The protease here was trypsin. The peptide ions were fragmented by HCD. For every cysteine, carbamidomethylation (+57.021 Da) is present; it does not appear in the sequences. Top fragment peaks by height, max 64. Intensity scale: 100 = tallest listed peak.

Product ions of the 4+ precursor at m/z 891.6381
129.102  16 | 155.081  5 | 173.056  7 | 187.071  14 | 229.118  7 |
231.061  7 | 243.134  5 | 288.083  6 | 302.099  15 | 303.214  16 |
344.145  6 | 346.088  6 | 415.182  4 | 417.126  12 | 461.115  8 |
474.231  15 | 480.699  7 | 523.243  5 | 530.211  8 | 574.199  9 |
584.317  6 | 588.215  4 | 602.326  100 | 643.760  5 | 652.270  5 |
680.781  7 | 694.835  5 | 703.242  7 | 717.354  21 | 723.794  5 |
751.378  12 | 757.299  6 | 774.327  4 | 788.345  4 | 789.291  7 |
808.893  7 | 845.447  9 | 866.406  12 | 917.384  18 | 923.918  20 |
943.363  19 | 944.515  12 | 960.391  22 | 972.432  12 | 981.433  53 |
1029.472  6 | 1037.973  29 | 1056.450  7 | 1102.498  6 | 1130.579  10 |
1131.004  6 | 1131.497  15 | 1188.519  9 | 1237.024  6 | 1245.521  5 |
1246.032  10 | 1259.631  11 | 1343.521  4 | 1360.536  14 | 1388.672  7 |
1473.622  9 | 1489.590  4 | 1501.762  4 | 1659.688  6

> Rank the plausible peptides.
- [Carbamyl]-KKEDDDGEIDDGEIDDDDLEEGEVKDPSDRK: 99%

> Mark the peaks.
{"y2": 303.214, "y5": 602.326, "y6": 717.354, "y7": 845.447, "y8": 944.515, "y10": 1130.579, "y11": 1259.631, "y12": 1388.672, "y12++": 694.835, "y13": 1501.762, "y13++": 751.378, "y14++": 808.893, "y15++": 866.406, "y16++": 923.918, "y17++": 981.433, "y18++": 1037.973, "y19++": 1102.498, "y20++": 1131.004, "y22++": 1246.032, "b6": 774.327, "b8": 960.391, "b8++": 480.699, "b11++": 652.270, "b12": 1360.536, "b12++": 680.781, "b13": 1489.590, "y1-H2O": 129.102, "y5-H2O": 584.317, "y17-H2O++": 972.432, "y18-NH3++": 1029.472, "y22-H2O++": 1237.024, "b6-NH3": 757.299, "b8-NH3": 943.363, "b9-NH3": 1056.450, "b11-NH3++": 643.760, "b12-NH3": 1343.521, "prec+++": 1188.519, "int(DG)": 173.056, "int(GE)": 187.071, "int(ID)": 229.118, "int(DD)": 231.061, "int(EI)": 243.134, "int(DDG)": 288.083, "int(DGE)": 302.099, "int(IDD)": 344.145, "int(DDD)": 346.088, "int(DGEI)": 415.182, "int(DDGE)": 417.126, "int(DDDD)": 461.115, "y20++ isotope": 1131.497}

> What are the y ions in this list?
y2, y5, y6, y7, y8, y10, y11, y12, y13, y14, y15, y16, y17, y18, y19, y20 and y22.